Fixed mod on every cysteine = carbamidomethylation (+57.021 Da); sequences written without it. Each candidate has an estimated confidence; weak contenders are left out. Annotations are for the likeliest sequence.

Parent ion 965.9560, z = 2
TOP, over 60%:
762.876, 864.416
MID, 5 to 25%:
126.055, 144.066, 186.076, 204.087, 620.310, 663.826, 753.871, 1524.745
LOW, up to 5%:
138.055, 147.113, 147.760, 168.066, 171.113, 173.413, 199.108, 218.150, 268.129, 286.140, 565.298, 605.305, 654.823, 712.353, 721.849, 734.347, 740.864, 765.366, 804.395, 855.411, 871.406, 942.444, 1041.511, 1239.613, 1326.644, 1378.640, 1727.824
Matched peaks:
y(1)+ 147.113
y(2)+ 218.150
y(5)+ 605.305
y(11)++ 620.310
y(6)+ 734.347
y(12)++ 765.366
y(7)+ 871.406
y(8)+ 942.444
y(9)+ 1041.511
y(11)+ 1239.613
Best candidate: T(hexnac)PS(hexnac)PTVAHESNWAK
Certainty: 35%
Measured neutral mass: 1929.897 Da

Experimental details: Organism of origin: Homo sapiens. Conditions of this sample: strain: SKOV-3; material: total cell lysate; genotype: COSMC knockout (SimpleCell); medium: McCoy's 5a with 10% fetal calf serum; health: ovarian cancer; extract: VVA lectin weak affinity chromatography Tn-glycopeptide enrichment. The peptides come from proteins digested with trypsin. Fragment spectra were generated by HCD and measured on Orbitrap Fusion.